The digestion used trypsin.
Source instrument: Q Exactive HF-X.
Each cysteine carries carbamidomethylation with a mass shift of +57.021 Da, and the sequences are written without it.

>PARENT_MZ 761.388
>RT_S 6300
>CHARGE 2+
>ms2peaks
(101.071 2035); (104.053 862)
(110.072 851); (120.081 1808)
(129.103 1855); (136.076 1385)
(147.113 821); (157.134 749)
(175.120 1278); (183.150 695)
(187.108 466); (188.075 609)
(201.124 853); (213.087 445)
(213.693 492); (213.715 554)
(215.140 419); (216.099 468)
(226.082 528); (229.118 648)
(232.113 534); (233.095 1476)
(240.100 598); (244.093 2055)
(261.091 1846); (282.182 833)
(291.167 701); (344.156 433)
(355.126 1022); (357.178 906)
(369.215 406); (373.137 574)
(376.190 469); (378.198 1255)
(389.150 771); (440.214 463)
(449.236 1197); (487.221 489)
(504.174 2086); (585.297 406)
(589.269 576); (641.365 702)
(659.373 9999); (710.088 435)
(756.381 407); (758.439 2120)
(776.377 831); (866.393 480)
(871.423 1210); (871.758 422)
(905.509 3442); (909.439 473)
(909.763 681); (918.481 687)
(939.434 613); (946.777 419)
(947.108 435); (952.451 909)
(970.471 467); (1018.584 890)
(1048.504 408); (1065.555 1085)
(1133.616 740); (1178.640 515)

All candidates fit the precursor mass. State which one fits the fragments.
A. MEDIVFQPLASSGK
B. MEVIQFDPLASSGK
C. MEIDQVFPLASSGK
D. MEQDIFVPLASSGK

Option D: MEQDIFVPLASSGK. Match counts for b and y ions: 6 for A, 6 for B, 7 for C and 12 for D.

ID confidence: confident
Labelled peaks:
  101.07 imm Q
  104.05 imm M
  120.08 imm F
  129.10 y1-H2O
  147.11 y1
  187.11 y2-NH3
  201.12 DI-CO internal
  216.10 QD-CO internal
  229.12 DI internal
  233.10 a2
  244.09 QD internal
  261.09 b2
  282.18 PLA internal
  291.17 y3
  355.13 EQD-H2O internal
  357.18 QDI internal
  369.22 PLAS internal
  373.14 EQD internal
  376.19 DIF internal
  378.20 y4
  389.15 b3
  449.24 y5
  504.17 b4
  641.37 y7-H2O
  659.37 y7
  758.44 y8
  905.51 y9
  1018.58 y10
  1133.62 y11